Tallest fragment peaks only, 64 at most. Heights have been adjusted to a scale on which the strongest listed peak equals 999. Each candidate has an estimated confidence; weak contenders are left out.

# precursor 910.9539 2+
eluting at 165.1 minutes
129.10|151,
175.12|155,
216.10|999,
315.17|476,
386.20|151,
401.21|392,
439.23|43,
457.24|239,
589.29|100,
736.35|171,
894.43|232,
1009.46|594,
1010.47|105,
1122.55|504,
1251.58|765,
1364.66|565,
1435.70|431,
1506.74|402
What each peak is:
mz,ion
175.12,y1 +R
401.21,y3 +PE
589.29,y5 +ST
736.35,y6 +F
894.43,y8 +SA
1009.46,y9 +D
1122.55,y10 +I
1251.58,y11 +E
1364.66,y12 +L
1435.70,y13 +A
1506.74,y14 +A
216.10,b2 +SQ
315.17,b3 +V
386.20,b4 +A
457.24,b5 +A
439.23,b5-H2O
Sequence: SQVAALEIDSAFSTPER
ID confidence: 99%
Calculated mass: 1819.8952 Da | Precursor mass error: -1.1 ppm | Cleavages seen: 12 of 16 | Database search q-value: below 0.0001 | Order not shown by the fragments: S1-Q2, S10-A11, S13-T14, P15-E16

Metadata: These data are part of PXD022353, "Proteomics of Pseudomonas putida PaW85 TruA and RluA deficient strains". Sampled organism(s): Pseudomonas putida KT2440. The sample: strain: PaW85 (KT2440 isogenic); material: whole cells; genotype: rluA deletion; medium: M9 glucose + casamino acids; time: mid-log phase. The digesting enzyme was trypsin. Measurements were performed with LTQ Orbitrap XL as the instrument.